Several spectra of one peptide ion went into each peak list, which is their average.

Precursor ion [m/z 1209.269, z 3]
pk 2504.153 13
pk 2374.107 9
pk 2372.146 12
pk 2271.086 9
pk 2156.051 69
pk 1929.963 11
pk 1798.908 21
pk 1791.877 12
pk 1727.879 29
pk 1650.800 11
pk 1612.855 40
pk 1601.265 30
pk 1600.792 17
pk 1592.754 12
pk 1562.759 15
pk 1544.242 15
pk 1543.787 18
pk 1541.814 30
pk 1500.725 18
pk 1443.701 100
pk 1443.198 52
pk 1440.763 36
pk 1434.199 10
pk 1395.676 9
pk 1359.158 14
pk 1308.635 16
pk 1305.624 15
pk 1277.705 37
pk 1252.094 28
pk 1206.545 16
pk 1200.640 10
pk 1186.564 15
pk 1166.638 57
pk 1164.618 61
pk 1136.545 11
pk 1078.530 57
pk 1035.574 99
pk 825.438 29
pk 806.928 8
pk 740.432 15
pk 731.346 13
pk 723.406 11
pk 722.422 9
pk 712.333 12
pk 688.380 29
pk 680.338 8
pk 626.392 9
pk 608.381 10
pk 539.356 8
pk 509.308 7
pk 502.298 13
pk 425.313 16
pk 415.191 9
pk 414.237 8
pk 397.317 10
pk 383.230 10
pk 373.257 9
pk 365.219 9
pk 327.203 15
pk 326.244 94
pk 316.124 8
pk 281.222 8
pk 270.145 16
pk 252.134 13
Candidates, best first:
1. VILVNSN(deam)PATIMTDPEMADATYIEPIHWEVVR (99%)
Chemical formula: C162H253N39O51S2
Bond coverage: 24 of 31
Order not shown by the fragments: V1-L3, P8-A9, P15-E16, P25-I26, V30-R32
Peak annotations: 252.13 is int PAT-18 | 270.15 is int PAT | 316.12 is int WE | 326.24 is b3 | 327.20 is int LVN | 373.26 is y3 | 383.23 is int PATI | 397.32 is a4 | 414.24 is int LVNS | 425.31 is b4 | 502.30 is y4 | 539.36 is b5 | 608.38 is b6-18 | 626.39 is b6 | 688.38 is y5 | 723.41 is b7-18 | 806.93 is y13^2+ | 825.44 is y6 | 1035.57 is y8 | 1078.53 is y18^2+ | 1164.62 is y9 | 1186.56 is y20^2+ | 1252.09 is y21^2+ | 1277.71 is y10 | 1308.64 is y22^2+ | 1359.16 is y23^2+ | 1434.20 is y25-18^2+ | 1440.76 is y11 | 1443.20 is y25^2+ | 1443.70 is y25^2+ 13C | 1500.73 is y26^2+ | 1541.81 is y12 | 1544.24 is y27^2+ | 1562.76 is b28^2+ | 1592.75 is y28-17^2+ | 1601.27 is y28^2+ | 1612.86 is y13 | 1650.80 is y29^2+ | 1727.88 is y14 | 1798.91 is y15 | 1929.96 is y16 | 2156.05 is y18 | 2271.09 is y19 | 2372.15 is y20

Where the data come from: Sample species: Escherichia coli. MS/MS fragmentation: HCD.